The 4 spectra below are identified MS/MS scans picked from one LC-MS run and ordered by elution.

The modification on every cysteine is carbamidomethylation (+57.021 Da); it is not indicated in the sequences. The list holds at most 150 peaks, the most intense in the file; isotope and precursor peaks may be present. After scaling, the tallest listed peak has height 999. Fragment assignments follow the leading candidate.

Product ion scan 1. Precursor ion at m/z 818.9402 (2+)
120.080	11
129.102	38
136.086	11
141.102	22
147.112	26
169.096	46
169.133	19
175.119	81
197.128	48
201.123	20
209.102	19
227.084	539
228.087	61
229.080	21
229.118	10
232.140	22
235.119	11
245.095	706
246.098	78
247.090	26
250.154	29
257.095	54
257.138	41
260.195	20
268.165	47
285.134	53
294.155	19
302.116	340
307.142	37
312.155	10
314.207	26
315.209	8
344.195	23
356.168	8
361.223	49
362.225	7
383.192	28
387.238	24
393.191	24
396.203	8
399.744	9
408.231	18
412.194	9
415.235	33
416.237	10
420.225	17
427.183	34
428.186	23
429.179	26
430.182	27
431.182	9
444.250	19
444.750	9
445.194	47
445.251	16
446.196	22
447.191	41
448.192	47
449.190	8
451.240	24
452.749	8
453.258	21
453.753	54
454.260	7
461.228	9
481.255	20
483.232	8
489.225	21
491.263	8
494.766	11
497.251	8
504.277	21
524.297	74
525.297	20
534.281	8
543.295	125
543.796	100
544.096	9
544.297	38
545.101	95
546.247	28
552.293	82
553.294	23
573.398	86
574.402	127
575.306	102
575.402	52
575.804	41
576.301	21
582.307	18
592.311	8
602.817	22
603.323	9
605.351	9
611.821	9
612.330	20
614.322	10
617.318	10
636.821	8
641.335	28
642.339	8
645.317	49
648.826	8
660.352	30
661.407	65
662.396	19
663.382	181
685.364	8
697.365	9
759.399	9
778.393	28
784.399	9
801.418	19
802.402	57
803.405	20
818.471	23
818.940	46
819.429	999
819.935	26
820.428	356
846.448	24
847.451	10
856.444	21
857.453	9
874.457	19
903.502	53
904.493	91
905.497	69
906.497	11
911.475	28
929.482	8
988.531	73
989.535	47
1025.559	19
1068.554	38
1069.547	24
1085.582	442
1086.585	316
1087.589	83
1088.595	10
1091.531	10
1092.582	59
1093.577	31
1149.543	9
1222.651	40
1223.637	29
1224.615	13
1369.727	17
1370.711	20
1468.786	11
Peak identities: y1 (175.119) | y4 (504.277) | y5 (641.335) | y6 (778.393) | y8 (988.531) | y8²⁺ (494.766) | y9 (1085.582) | y9²⁺ (543.295) | y10 (1222.651) | y10²⁺ (611.821) | y11²⁺ (685.364) | y12 (1468.786) | b2 (169.096) | b3 (268.165) | b4 (415.235) | b5 (552.293) | y7-NH3 (874.457) | y9-NH3 (1068.554) | y10-H2O²⁺ (602.817) | b3-H2O (250.154) | b5-H2O (534.281) | a2 (141.102) | a4 (387.238) | a5 (524.297) | prec²⁺ (818.940) | int PVF (344.195) | int PVFH (481.255) | immonium F (120.080) | b4+i (416.237) | a5+i (525.297) | y9²⁺+i (543.796) | y9²⁺+2i (544.297) | b5+i (553.294) | y10-H2O²⁺+i (603.323) | y5+i (642.339) | y8+i (989.535) | y9+i (1086.585) | y9+2i (1087.589) | y9+3i (1088.595)
Top hit: APVFHPPIHHSLER (prob. 0.99)

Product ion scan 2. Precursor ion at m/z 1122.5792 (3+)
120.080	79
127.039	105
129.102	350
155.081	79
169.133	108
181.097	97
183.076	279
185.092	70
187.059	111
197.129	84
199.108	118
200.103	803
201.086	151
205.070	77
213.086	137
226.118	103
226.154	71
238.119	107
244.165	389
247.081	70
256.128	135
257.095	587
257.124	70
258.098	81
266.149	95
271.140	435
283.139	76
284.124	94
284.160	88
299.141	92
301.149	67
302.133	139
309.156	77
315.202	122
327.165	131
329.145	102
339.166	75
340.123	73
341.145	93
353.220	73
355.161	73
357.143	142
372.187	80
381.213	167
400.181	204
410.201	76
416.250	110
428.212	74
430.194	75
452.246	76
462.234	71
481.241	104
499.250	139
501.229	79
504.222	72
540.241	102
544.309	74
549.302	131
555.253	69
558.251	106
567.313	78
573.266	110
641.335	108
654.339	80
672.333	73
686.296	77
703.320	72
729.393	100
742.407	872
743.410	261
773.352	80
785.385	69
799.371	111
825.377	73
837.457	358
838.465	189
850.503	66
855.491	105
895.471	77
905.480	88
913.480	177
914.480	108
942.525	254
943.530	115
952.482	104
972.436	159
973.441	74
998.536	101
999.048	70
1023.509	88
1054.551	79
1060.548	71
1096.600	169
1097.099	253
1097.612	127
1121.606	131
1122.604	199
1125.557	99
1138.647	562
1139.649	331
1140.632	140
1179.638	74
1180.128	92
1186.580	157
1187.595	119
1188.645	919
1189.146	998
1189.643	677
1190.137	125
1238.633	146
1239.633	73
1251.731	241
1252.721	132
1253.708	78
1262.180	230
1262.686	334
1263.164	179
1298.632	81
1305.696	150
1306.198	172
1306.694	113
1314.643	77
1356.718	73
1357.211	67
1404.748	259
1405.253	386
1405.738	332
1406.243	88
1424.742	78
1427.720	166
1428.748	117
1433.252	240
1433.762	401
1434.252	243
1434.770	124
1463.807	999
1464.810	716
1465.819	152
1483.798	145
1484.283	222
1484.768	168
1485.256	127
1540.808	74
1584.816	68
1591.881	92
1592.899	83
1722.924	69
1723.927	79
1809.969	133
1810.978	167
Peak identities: y2 (244.165) | y3 (315.202) | y4 (416.250) | y5 (544.309) | y7 (742.407) | y8 (855.491) | y9 (942.525) | y11 (1138.647) | y12 (1251.731) | y14 (1463.807) | y17 (1809.969) | y19²⁺ (998.536) | y21²⁺ (1096.600) | y23²⁺ (1188.645) | y24²⁺ (1262.180) | y25²⁺ (1305.696) | y27²⁺ (1404.748) | y28²⁺ (1433.252) | b2 (200.103) | b3 (271.140) | b4 (400.181) | b5 (501.229) | b6 (558.251) | y1-H2O (129.102) | y2-H2O (226.154) | y23-H2O²⁺ (1179.638) | y28-NH3²⁺ (1424.742) | b2-NH3 (183.076) | b6-H2O (540.241) | b9-H2O (825.377) | b10-H2O (972.436) | a4 (372.187) | int GP (155.081) | int PV-CO (169.133) | int PT-H2O (181.097) | int PS (185.092) | int PV (197.129) | int PT (199.108) | int AE (201.086) | int PD (213.086) | int TGP-H2O (238.119) | int TGP (256.128) | int SPV-H2O (266.149) | int QTA-H2O (283.139) | int AET-H2O (284.124) | int SPV (284.160) | int QTA (301.149) | int AET (302.133) | int PTQ-H2O (309.156) | int PTQ (327.165) | int QAE (329.145) | int PSPV (381.213) | int PTQT (428.212) | int QAET (430.194) | int PTQTA (499.250) | int PSPVSV (567.313) | immonium F (120.080) | y7+i (743.410) | y9+i (943.530) | b10-H2O+i (973.441) | y21²⁺+i (1097.099) | y11+i (1139.649) | y23²⁺+i (1189.146) | y23²⁺+2i (1189.643) | y23²⁺+3i (1190.137) | y24²⁺+i (1262.686) | y25²⁺+i (1306.198) | y25²⁺+2i (1306.694) | y27²⁺+i (1405.253) | y28²⁺+i (1433.762) | y28²⁺+2i (1434.252) | y14+i (1464.810) | y14+2i (1465.819) | y17+i (1810.978)
Top hit: AQAETGPTSFPSPVSVSMKPDLPVSLPTQTAPK (prob. 0.99)

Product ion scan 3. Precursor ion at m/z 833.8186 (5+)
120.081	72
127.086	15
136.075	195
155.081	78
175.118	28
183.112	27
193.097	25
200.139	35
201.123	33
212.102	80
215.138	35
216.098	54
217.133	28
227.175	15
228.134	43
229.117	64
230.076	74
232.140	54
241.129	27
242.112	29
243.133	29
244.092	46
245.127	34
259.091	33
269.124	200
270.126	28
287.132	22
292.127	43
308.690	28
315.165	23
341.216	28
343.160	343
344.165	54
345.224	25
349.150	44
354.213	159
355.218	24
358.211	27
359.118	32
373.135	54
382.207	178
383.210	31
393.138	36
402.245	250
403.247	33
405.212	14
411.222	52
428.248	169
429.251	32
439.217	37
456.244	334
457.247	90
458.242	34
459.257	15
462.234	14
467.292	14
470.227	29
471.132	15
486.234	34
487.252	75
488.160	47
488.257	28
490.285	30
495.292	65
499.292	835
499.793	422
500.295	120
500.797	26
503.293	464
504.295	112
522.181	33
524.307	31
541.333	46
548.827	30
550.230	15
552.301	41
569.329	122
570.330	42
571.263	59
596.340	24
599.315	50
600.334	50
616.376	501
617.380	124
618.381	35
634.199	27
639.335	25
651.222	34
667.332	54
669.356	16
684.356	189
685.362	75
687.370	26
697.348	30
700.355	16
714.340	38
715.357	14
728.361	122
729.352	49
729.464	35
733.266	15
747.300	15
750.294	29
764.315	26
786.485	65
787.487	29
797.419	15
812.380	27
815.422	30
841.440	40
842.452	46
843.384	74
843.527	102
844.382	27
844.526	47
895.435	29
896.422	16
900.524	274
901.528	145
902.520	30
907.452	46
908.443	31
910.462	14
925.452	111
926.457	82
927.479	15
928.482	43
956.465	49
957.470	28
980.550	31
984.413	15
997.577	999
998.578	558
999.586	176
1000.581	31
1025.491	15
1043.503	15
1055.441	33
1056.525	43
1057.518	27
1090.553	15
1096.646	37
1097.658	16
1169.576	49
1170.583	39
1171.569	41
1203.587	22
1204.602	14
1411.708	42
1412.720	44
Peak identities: y1 (175.118) | y2 (232.140) | y3 (345.224) | y4 (402.245) | y5 (503.293) | y6 (616.376) | y6²⁺ (308.690) | y7 (729.464) | y8 (786.485) | y10 (900.524) | y11 (997.577) | y11²⁺ (499.292) | y12 (1096.646) | y12²⁺ (548.827) | b2 (229.117) | b3 (343.160) | b4 (456.244) | b5 (569.329) | b6 (684.356) | b11 (1169.576) | b13 (1411.708) | y11-NH3 (980.550) | y11-H2O²⁺ (490.285) | y14-NH3²⁺ (669.356) | b4-NH3 (439.217) | b5-NH3 (552.301) | b6-NH3 (667.332) | b9-H2O (907.452) | b9-NH3 (908.443) | a2 (201.123) | a3 (315.165) | a4 (428.248) | a5 (541.333) | int PG-CO (127.086) | int PG (155.081) | int NL-CO (200.139) | int PGG (212.102) | int IT (215.138) | int SQ (216.098) | int PF-CO (217.133) | int LI (227.175) | int NL (228.134) | int DN (230.076) | int PGS (242.112) | int LE (243.133) | int NE (244.092) | int PF (245.127) | int EE (259.091) | int PGGG (269.124) | int YQ (292.127) | int NLI (341.216) | int GYQ (349.150) | int PFL (358.211) | int DNE (359.118) | int NEE (373.135) | int PGGGI (382.207) | int YDN (393.138) | int YQL (405.212) | int GYQL (462.234) | int PGSPF (486.234) | int PFLE (487.252) | int DNEE (488.160) | int PGGGII (495.292) | int YDNE (522.181) | int PGSPFL (599.315) | int PFLEL (600.334) | int PFLELS (687.370) | immonium F (120.081) | immonium Y (136.075) | int PGGG+i (270.126) | b3+i (344.165) | int PGGGI+i (383.210) | y4+i (403.247) | a4+i (429.251) | b4+i (457.247) | int PFLE+i (488.257) | y11²⁺+i (499.793) | y11²⁺+2i (500.295) | y11²⁺+3i (500.797) | y5+i (504.295) | b5+i (570.330) | y6+i (617.380) | y6+2i (618.381) | b6+i (685.362) | y8+i (787.487) | y10+i (901.528) | y11+i (998.578) | y11+2i (999.586) | y11+3i (1000.581) | y12+i (1097.658) | b11+i (1170.583) | b13+i (1412.720)
Top hit: IDNLIDPGSPFLELSQFAGYQLYDNEEVPGGGIITGIGR (prob. 0.99)

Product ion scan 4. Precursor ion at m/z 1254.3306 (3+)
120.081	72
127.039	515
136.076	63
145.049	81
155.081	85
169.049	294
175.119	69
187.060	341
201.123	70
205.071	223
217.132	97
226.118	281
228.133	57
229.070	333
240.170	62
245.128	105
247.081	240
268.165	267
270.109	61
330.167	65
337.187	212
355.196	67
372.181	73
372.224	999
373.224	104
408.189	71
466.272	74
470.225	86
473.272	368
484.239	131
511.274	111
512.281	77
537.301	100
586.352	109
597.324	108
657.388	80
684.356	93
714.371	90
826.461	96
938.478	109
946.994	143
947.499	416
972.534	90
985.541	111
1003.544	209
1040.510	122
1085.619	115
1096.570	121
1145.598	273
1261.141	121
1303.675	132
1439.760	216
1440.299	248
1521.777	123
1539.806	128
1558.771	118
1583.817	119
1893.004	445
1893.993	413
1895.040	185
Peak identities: y3 (372.224) | y4 (473.272) | y5 (586.352) | y6 (657.388) | y9 (972.534) | y10 (1085.619) | y17 (1893.004) | y17²⁺ (946.994) | y18²⁺ (1003.544) | y21²⁺ (1145.598) | y24²⁺ (1303.675) | b3 (330.167) | b5 (484.239) | b6 (597.324) | b7 (684.356) | y3-NH3 (355.196) | y4-H2O²⁺ (228.133) | y17-NH3²⁺ (938.478) | int PGL (268.165) | int DPG (270.109) | y3+i (373.224) | y17+i (1893.993)
Top hit: LTDPGLSSLSALSTQVANLPNTVQHMLLSDALTPQK (prob. 0.90)

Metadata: The origin of the sample is Homo sapiens. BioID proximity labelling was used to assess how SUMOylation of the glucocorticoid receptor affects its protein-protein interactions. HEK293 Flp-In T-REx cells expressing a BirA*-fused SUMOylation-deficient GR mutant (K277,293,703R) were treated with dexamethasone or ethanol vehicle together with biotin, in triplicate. Proteolysis: trypsin. Precursors were fragmented using HCD; instrument: LTQ Orbitrap Elite.